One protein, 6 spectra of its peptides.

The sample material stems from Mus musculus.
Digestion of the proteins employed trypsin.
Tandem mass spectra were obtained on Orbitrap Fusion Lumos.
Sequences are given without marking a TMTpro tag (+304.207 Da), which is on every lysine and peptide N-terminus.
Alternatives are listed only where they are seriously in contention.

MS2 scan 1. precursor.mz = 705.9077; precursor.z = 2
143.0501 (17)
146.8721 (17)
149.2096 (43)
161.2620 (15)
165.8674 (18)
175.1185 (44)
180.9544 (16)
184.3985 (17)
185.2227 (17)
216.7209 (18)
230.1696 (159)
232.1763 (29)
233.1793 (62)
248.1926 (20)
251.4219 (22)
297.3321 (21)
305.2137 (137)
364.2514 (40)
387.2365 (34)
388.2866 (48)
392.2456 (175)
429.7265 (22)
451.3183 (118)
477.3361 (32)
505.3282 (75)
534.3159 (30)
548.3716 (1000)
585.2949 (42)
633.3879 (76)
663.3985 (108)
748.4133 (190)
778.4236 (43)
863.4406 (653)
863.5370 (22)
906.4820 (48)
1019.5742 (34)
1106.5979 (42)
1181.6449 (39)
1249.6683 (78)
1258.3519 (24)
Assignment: SLQDDPK - 99%
Ions assigned: 451.3183 = y1, 548.3716 = y2, 663.3985 = y3, 778.4236 = y4, 906.4820 = y5, 1019.5742 = y6, 392.2456 = b1, 505.3282 = b2, 633.3879 = b3, 748.4133 = b4, 863.4406 = b5, 364.2514 = a1, 477.3361 = a2, 305.2137 = whole tag

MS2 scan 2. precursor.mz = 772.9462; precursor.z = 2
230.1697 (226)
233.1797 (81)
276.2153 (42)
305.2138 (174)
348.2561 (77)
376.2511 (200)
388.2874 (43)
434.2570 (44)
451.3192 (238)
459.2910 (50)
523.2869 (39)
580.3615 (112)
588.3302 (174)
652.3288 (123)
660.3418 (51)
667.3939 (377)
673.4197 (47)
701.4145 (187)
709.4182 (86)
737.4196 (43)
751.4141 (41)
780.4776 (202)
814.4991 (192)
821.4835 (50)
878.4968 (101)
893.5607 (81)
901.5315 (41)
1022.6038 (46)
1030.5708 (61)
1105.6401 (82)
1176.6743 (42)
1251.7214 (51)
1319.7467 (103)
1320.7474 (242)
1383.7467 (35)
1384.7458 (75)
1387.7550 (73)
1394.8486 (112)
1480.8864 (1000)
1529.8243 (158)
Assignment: AM[+15.9949]EIISEK - 99%
Ions assigned: 451.3192 = y1, 580.3615 = y2, 667.3939 = y3, 780.4776 = y4, 893.5607 = y5, 1022.6038 = y6, 376.2511 = b1, 523.2869 = b2, 652.3288 = b3, 878.4968 = b5, 1105.6401 = y7-CH4SO, 459.2910 = b2-CH4SO, 588.3302 = b3-CH4SO, 701.4145 = b4-CH4SO, 814.4991 = b5-CH4SO, 901.5315 = b6-CH4SO, 1030.5708 = b7-CH4SO, 348.2561 = a1, 305.2138 = whole tag

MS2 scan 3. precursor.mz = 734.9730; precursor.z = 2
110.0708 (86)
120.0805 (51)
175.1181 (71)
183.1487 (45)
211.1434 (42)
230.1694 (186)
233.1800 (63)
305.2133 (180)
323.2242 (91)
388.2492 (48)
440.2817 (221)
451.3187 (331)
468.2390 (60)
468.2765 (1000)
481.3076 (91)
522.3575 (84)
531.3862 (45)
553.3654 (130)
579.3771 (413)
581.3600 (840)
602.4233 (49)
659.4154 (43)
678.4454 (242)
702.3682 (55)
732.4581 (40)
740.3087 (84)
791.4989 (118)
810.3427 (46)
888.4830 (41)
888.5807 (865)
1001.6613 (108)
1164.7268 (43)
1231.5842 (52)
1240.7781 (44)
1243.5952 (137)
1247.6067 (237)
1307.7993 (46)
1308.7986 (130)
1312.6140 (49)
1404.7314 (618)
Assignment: YIPIVGAK - 99%
Ions assigned: 451.3187 = y1, 522.3575 = y2, 579.3771 = y3, 678.4454 = y4, 888.5807 = y6, 1001.6613 = y7, 468.2765 = b1, 581.3600 = b2, 791.4989 = b4, 440.2817 = a1, 553.3654 = a2, 183.1487 = int IP-CO, 211.1434 = int IP, 305.2133 = whole tag

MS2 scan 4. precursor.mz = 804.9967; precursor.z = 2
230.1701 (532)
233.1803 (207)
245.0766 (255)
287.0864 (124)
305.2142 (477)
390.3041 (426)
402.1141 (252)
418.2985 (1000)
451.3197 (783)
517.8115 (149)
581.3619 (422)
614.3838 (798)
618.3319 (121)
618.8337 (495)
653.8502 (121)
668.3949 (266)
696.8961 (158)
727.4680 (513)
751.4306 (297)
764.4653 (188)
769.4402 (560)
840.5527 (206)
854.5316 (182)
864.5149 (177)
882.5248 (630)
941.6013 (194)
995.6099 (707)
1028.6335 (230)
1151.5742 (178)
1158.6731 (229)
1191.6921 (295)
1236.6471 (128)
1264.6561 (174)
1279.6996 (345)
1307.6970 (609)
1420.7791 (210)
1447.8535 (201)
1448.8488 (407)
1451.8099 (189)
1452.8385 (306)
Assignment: LYSTILYK - 99%
Ions assigned: 451.3197 = y1, 614.3838 = y2, 727.4680 = y3, 840.5527 = y4, 941.6013 = y5, 1028.6335 = y6, 1191.6921 = y7, 418.2985 = b1, 581.3619 = b2, 668.3949 = b3, 769.4402 = b4, 882.5248 = b5, 995.6099 = b6, 1158.6731 = b7, 751.4306 = b4-H2O, 864.5149 = b5-H2O, 390.3041 = a1, 854.5316 = a5, 305.2142 = whole tag

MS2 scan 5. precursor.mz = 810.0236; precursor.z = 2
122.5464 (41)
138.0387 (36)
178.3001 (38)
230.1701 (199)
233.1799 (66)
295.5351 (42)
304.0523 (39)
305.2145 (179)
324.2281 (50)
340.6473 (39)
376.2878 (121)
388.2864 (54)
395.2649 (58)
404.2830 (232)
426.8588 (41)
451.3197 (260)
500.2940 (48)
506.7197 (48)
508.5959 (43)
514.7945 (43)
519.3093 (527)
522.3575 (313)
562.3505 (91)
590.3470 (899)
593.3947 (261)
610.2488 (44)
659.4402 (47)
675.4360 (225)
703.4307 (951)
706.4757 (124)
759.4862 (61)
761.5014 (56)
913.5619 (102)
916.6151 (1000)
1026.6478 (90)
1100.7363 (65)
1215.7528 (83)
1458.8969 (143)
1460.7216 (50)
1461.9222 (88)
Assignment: VDAIPLLAAK - 99%
Ions assigned: 451.3197 = y1, 522.3575 = y2, 593.3947 = y3, 706.4757 = y4, 916.6151 = y6, 1100.7363 = y8, 1215.7528 = y9, 404.2830 = b1, 519.3093 = b2, 590.3470 = b3, 703.4307 = b4, 913.5619 = b6, 1026.6478 = b7, 376.2878 = a1, 562.3505 = a3, 675.4360 = a4, 324.2281 = int IPL, 395.2649 = int AIPL, 305.2145 = whole tag

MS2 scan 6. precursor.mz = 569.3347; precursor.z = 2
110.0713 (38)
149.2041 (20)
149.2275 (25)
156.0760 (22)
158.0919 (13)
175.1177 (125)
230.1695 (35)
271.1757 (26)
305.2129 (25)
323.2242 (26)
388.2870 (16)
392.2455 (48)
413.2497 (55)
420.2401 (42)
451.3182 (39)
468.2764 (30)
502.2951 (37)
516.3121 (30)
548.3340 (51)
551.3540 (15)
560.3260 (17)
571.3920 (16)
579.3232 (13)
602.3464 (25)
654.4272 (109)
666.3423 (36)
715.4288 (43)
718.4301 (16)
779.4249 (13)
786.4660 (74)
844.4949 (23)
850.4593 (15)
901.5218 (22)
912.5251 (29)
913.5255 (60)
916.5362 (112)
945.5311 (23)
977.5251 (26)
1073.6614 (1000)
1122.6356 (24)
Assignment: DM[+15.9949]VLALR - 99%
Ions assigned: 175.1177 = y1, 571.3920 = y5, 718.4301 = y6, 420.2401 = b1, 666.3423 = b3, 779.4249 = b4, 850.4593 = b5, 158.0919 = y1-NH3, 271.1757 = y2-NH3, 654.4272 = y6-CH4SO, 602.3464 = b3-CH4SO, 715.4288 = b4-CH4SO, 786.4660 = b5-CH4SO, 945.5311 = b6-H2O, 392.2455 = a1, 560.3260 = parent-H2O^2, 305.2129 = whole tag

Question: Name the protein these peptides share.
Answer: Nebulin (Neb, A0A571BF58).